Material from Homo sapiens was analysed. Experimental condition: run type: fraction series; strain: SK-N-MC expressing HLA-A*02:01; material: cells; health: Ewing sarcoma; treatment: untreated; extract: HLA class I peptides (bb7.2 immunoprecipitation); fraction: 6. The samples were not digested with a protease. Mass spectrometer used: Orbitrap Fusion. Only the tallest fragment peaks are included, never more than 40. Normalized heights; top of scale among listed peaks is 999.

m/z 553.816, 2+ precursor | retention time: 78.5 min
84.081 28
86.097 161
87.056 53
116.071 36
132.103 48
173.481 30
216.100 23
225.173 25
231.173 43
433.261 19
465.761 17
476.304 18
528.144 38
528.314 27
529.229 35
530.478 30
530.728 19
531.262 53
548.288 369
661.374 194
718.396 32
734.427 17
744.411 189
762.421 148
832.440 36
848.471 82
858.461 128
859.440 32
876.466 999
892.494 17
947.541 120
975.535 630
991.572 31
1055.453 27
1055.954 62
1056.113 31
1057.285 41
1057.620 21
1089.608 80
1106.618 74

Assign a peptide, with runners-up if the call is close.
  RIYDITNVL (very high)

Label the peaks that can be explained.
| m/z | ion |
|---|---|
| 876.466 | b7 |
| 975.535 | b8 |
| 548.288 | b4 |
| 661.374 | b5 |
| 744.411 | b6-H2O |
| 86.097 | imm L/I |
| 762.421 | b6 |
| 858.461 | b7-H2O |
| 947.541 | a8 |
| 848.471 | a7 |
| 87.056 | imm N |
| 531.262 | b4-NH3 |
| 132.103 | y1 |
| 231.173 | y2 |
| 859.440 | b7-NH3 |
| 216.100 | TN internal |
| 433.261 | b3 |
| 734.427 | a6 |

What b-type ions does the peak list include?
b3, b4, b5, b6, b7 and b8.

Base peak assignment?
m/z 876.466: b7, the first 7 residues (RIYDITN), charge 1+.